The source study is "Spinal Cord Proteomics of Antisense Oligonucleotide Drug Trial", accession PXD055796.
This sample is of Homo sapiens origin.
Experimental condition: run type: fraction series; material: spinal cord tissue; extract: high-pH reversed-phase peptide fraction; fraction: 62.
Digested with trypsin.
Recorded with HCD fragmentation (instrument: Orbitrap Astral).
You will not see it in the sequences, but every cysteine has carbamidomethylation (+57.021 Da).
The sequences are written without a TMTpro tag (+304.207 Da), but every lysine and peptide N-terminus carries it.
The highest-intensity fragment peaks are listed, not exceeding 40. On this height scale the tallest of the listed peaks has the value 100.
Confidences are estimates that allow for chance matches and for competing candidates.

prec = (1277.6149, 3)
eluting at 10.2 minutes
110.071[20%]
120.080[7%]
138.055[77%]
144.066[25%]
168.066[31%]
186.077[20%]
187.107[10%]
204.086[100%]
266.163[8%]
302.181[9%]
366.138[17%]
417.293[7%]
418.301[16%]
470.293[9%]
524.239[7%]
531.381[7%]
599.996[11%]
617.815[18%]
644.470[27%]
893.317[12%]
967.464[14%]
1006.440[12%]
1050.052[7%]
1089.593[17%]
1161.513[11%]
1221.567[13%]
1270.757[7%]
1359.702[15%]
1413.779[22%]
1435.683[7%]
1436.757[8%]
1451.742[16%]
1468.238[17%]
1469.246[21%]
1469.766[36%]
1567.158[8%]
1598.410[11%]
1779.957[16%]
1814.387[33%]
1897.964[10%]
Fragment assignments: none made
Peptide: no peptide assigned
Measured neutral mass: 3829.823 Da